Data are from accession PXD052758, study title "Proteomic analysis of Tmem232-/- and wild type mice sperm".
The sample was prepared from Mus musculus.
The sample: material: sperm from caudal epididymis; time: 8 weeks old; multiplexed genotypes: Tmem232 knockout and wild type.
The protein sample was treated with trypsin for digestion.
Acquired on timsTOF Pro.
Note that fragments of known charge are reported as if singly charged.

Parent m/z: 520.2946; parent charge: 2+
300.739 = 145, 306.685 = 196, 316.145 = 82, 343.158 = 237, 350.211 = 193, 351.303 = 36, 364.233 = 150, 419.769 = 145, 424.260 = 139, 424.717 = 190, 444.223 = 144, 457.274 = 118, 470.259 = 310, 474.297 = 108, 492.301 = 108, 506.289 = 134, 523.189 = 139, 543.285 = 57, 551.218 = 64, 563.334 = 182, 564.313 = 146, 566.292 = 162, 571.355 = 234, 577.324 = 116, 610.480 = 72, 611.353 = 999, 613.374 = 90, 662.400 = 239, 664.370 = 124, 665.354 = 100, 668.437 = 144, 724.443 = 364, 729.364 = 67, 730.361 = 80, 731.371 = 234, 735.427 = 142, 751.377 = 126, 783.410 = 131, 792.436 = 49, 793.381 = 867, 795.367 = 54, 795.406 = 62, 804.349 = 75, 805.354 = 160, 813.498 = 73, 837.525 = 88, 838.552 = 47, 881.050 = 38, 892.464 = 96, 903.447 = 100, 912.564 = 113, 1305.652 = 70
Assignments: {"474.297": "y4", "611.353": "y5 +H", "724.443": "y6 +L", "837.525": "y7 +L", "316.145": "b3 +DSL", "566.292": "b5 +LH", "665.354": "b6 +V", "457.274": "y4-NH3", "364.233": "int(LLH)"}
Plausible peptides:
1. DSLLHVTVR: near certain, 99%
Mods: none
Calculated mass: 1038.5822 Da
Protein's organism: Mus musculus
Stretches of unproven order: D1-S2, T7-R9